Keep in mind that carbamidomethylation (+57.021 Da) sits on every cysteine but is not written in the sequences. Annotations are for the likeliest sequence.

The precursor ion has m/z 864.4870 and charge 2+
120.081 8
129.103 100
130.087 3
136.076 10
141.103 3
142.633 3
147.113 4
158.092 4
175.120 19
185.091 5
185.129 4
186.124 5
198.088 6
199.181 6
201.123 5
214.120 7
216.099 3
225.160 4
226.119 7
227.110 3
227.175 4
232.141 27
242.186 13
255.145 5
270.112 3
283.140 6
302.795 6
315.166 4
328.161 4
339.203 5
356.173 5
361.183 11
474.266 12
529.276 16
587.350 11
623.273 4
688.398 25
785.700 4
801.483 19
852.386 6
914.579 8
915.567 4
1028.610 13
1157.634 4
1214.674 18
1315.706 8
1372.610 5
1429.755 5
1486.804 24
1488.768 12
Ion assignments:
y1 +R	175.120
y2 +G	232.141
y3 +E	361.183
y4 +L	474.266
y5 +L	587.350
y6 +T	688.398
y7 +L	801.483
y9 +NL	1028.610
y11 +GE	1214.674
y13 +NT	1429.755
b2 +LK	242.186
y1-NH3	158.092
b2-NH3	225.160
int. KG	186.124
int. NT-H2O	198.088
int. LL-CO	199.181
int. NT	216.099
int. LL	227.175
Top hit: LKGNTGENLLTLLEGR
Match confidence: 99%
Mods: none
Formula: C74H130N22O25
Calculated mass: 1726.9577 Da
Precursor error: +1.0 ppm
Intensity explained: 41%
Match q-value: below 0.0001
Protein match: Small ribosomal subunit protein uS4 (rpsD, B4F1K8)
Protein positions: 82-97
Organism: Proteus mirabilis
Observed mass: 1726.959 Da
Residues the ladder does not order: L1-K2, N4-T5, G6-E7, N8-L9

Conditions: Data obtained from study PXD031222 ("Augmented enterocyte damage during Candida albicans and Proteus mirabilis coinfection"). Species listed for the study: Candida albicans and Proteus mirabilis HI4320. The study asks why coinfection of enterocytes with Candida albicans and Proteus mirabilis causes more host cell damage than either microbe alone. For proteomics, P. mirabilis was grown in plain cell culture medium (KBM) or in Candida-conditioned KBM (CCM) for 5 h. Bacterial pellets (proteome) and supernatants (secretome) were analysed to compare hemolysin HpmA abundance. Conditions of this sample: strain: HI4320; medium: KBM cell culture medium; treatment: none (unconditioned medium); time: 5 h. Digestion: trypsin. Source instrument: Q Exactive HF.